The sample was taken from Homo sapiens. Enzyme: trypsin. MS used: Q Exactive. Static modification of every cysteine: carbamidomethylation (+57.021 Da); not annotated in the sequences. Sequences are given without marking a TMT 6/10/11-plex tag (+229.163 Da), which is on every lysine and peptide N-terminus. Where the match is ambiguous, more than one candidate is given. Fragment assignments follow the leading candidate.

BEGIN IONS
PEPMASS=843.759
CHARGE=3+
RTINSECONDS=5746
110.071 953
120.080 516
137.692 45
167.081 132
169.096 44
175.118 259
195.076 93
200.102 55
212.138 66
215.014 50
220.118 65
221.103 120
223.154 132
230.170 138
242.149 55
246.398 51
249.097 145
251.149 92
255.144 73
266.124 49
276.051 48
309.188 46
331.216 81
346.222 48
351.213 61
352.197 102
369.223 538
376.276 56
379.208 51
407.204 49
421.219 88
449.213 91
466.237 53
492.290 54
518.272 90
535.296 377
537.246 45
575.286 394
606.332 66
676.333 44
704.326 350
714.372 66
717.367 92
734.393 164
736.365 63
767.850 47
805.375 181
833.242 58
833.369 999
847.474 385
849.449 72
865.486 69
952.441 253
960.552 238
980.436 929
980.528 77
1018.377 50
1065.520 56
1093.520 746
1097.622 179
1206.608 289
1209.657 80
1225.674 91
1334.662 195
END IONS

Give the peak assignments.
ion	m/z
immonium H	110.071
immonium F	120.080
internal-AP	169.096
y(1)	175.118
internal-QA	200.102
internal-HL-CO	223.154
intact tag	230.170
internal-IQ	242.149
internal-HL	251.149
y(2)-NH3	255.144
internal-QH	266.124
b(1)	331.216
y(3)-H2O	351.213
y(3)-NH3	352.197
y(3)	369.223
internal-IQH	379.208
internal-LIQH	492.290
y(5)-H3PO4	535.296
b(3)	575.286
y(6)-H3PO4	606.332
a(4)	676.333
b(4)	704.326
y(7)-H3PO4	734.393
b(10)++	736.365
a(5)	805.375
b(5)	833.369
y(8)-H3PO4	847.474
b(12)++	849.449
a(6)	952.441
y(9)-H3PO4	960.552
b(6)	980.436
a(7)	1065.520
b(7)	1093.520
y(10)-H3PO4	1097.622
b(8)	1206.608
y(11)-H3PO4	1225.674
b(9)	1334.662

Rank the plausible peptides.
TEDEEFLIQHLLQAPS[Phospho]PPR
Assignment confidence: 0.99

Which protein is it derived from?
Proline-rich protein 12 (PRR12, Q9ULL5), residues 636 to 654.

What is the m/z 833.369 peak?
The signal at m/z 833.369 corresponds to b(5), namely the first 5 residues (TEDEE), charge 1+.

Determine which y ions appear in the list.
y1 and y3.